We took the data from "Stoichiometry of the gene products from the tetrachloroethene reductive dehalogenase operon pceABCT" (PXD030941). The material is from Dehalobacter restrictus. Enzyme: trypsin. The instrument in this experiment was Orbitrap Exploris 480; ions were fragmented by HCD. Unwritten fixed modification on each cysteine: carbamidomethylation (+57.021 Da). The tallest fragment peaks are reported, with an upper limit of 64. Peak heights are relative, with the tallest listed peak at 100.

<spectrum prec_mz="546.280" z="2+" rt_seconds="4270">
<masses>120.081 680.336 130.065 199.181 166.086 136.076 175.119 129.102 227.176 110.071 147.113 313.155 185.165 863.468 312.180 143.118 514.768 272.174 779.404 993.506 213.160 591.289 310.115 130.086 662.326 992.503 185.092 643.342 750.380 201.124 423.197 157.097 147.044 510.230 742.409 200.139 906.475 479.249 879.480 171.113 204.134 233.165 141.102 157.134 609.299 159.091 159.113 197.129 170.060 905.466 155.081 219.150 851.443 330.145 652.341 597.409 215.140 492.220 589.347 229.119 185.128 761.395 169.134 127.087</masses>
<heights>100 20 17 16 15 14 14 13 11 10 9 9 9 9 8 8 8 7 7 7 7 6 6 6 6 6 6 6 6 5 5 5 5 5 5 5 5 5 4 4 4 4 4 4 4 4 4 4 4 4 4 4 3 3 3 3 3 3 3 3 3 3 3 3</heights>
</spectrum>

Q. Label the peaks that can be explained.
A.
166.086: y1 +F
313.155: y2 +F
310.115: b3 +GDH
423.197: b4 +L
510.230: b5 +S
609.299: b6 +V
680.336: b7 +A
779.404: b8 +V
492.220: b5-H2O
591.289: b6-H2O
662.326: b7-H2O
761.395: b8-H2O
652.341: a7
110.071: immonium H
120.081: immonium F

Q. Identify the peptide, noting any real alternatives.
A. GDHLSVAVFF [near certain, 99%]

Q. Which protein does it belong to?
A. Hut operon positive regulatory protein (GQ588_09590, A0A857DL60), residues 108 to 117.

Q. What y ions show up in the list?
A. y1 and y2.

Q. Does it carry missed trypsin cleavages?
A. It has none.

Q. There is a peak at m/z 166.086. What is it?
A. m/z 166.086, ion y1, the last residue (F), charge 1+.